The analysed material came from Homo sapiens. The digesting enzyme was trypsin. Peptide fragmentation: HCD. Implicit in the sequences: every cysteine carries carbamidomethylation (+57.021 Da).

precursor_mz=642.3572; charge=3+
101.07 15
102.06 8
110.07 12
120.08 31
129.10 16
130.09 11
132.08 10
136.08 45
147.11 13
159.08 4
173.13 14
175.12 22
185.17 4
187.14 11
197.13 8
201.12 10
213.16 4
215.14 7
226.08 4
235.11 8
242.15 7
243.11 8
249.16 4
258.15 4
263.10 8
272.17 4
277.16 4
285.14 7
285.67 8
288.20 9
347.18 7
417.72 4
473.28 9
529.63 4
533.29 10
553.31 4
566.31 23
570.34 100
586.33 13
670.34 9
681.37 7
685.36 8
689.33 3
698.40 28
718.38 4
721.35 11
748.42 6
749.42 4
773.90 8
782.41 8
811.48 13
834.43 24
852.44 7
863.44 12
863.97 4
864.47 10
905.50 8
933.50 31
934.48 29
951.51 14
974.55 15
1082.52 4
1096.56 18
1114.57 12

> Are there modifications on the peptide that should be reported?
Modifications to report: none.

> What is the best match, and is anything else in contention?
EPCRPVLVYLQPGQIR
Match probability: 99%
Could also be: n/a

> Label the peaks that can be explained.
y(5) = 570.34 | Y immonium = 136.08 | b(8)-H2O = 933.50 | b(8)-NH3 = 934.48 | y(6) = 698.40 | b(7)-H2O = 834.43 | y(1) = 175.12 | b(9)-H2O = 1096.56 | y(8) = 974.55 | Q immonium = 101.07 | b(8) = 951.51 | y(7) = 811.48 | b(9) = 1114.57 | b(6)-H2O = 721.35 | y(4) = 473.28 | y(2) = 288.20 | internal PV = 197.13 | y(5)²⁺ = 285.67 | a(1) = 102.06 | internal LQ = 242.15 | b(7) = 852.44 | y(6)-NH3 = 681.37 | y(5)-NH3²⁺ = 277.16 | b(7)-H2O²⁺ = 417.72 | y(5)-NH3 = 553.31 | internal VL = 213.16 | internal VL-CO = 185.17

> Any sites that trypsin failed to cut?
Zero missed sites.

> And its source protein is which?
Dual oxidase 1 (DUOX1, Q9NRD9), residues 654 to 669.

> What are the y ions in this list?
y1, y2, y4, y5, y6, y7 and y8.

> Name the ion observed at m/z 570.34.
It is y(5) at m/z 570.34: the last 5 residues (PGQIR), charge 1+.